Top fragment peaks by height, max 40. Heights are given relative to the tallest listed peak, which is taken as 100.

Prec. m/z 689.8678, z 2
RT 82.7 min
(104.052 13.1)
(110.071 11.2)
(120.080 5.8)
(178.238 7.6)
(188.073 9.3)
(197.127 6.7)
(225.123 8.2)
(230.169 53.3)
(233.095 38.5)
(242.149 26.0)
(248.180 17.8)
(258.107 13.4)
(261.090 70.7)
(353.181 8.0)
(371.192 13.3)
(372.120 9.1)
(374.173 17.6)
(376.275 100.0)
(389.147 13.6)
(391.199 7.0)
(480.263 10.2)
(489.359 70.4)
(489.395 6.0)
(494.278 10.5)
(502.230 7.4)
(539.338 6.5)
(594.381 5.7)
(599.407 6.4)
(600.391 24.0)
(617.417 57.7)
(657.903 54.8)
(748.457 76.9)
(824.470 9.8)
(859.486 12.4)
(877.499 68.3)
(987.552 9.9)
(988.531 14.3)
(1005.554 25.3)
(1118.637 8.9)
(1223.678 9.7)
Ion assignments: 376.275 y1 +K[+229.1629], 489.359 y2 +L, 617.417 y3 +Q, 748.457 y4 +M, 877.499 y5 +E, 1005.554 y6 +Q, 1118.637 y7 +L, 261.090 b2 +ME, 374.173 b3 +L, 502.230 b4 +Q, 599.407 y3-H2O, 600.391 y3-NH3, 859.486 y5-H2O, 987.552 y6-H2O, 988.531 y6-NH3, 494.278 y6-H2O++, 233.095 a2, 242.149 int. LQ, 258.107 int. QE, 353.181 int. ELQ-H2O, 371.192 int. ELQ, 389.147 int. QEM, 104.052 immonium M, 230.169 intact tag
Peptide: MELQEMQLK[+229.1629] (confidence 50%) or MEIQEMQLK[+229.1629] (confidence 50%)
The I/L forms fit the peaks equally well.
Measured neutral mass: 1377.721 Da

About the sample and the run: The sample originates from Felis catus. Proteolysis: trypsin. Which instrument? Orbitrap Fusion Lumos.